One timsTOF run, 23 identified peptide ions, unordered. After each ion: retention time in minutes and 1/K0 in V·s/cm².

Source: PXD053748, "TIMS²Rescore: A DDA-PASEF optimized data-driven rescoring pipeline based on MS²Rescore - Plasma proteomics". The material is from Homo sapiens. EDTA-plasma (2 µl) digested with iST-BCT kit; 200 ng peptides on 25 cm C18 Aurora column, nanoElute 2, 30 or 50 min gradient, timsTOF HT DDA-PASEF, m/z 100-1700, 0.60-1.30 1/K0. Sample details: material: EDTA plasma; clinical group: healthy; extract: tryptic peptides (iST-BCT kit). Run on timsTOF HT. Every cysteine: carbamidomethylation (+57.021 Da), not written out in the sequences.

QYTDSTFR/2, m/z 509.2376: 14.0 min, 1/K0 0.842
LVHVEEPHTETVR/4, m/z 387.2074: 14.6 min, 1/K0 0.739
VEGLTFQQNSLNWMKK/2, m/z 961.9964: 27.2 min, 1/K0 1.174
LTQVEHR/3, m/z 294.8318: 7.7 min, 1/K0 0.637
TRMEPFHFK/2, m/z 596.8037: 18.1 min, 1/K0 0.882
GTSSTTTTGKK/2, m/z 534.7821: 2.1 min, 1/K0 0.833
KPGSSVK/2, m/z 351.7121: 2.6 min, 1/K0 0.689
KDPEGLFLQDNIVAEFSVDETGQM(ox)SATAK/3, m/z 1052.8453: 31.8 min, 1/K0 1.078
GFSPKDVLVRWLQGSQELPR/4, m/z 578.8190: 32.0 min, 1/K0 0.808
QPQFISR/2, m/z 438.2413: 15.8 min, 1/K0 0.792
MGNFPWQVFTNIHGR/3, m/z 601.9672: 31.5 min, 1/K0 0.852
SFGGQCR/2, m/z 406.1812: 8.7 min, 1/K0 0.747
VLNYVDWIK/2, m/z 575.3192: 29.9 min, 1/K0 0.883
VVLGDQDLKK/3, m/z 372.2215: 15.2 min, 1/K0 0.697
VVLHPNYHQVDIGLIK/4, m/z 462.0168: 24.5 min, 1/K0 0.846
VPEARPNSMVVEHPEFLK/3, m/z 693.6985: 22.6 min, 1/K0 0.931
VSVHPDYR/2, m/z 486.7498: 11.9 min, 1/K0 0.860
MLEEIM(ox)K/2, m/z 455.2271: 16.6 min, 1/K0 0.804
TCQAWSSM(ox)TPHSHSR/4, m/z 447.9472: 10.3 min, 1/K0 0.728
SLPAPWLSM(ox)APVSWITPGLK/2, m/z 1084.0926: 33.2 min, 1/K0 1.222
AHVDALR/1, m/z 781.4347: 9.7 min, 1/K0 1.115
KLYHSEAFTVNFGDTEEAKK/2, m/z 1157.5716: 20.6 min, 1/K0 1.223
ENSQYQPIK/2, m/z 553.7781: 13.2 min, 1/K0 0.842